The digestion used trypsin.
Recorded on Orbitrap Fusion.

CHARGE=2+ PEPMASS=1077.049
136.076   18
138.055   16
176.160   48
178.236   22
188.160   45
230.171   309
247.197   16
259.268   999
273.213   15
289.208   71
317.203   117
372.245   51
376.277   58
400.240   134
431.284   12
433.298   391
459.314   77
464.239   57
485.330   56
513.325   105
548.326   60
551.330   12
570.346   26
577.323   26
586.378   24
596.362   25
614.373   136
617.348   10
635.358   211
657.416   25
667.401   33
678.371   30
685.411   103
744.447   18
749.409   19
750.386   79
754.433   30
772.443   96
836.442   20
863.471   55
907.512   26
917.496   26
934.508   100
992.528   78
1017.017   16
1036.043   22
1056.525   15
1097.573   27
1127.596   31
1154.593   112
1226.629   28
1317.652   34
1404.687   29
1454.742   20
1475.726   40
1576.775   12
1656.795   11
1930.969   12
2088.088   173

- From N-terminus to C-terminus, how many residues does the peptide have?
  Residue count: 16.

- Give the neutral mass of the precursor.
  2152.083 Da, obtained as 2 × (m/z − 1.00728).

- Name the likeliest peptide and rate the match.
  [TMT6plex]-SM[Oxidation]ITASYGYALDSDGK[TMT6plex], 99%

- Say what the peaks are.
  433.30 [y2] | 230.17 [tag ion] | 635.36 [y4] | 614.37 [b4-CH4SO] | 400.24 [b2-CH4SO] | 317.20 [b1] | 1154.59 [y9] | 513.33 [b3-CH4SO] | 685.41 [b5-CH4SO] | 934.51 [y7] | 772.44 [b6-CH4SO] | 750.39 [y5] | 992.53 [b8-CH4SO] | 289.21 [a1] | 548.33 [y3] | 376.28 [y1] | 464.24 [b2] | 863.47 [y6] | 1475.73 [y12] | 1317.65 [y10] | 678.37 [b4] | 1404.69 [y11] | 1226.63 [b10-CH4SO] | 1097.57 [y8] | 577.32 [b3] | 836.44 [b6] | 1454.74 [b12-CH4SO] | 749.41 [b5] | 136.08 [immonium Y] | 1056.53 [b8] | 1576.78 [y13] | 1656.80 [b14-CH4SO] | 617.35 [y4-H2O]

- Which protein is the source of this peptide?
  Uncharacterized protein YqjE (yqjE, P54542), residues 152 to 167.

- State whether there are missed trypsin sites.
  The peptide contains none.

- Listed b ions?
  b1, b2, b3, b4, b5, b6 and b8.

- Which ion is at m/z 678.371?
  Peak m/z 678.371 -> b4: the first 4 residues (SMIT), charge 1+.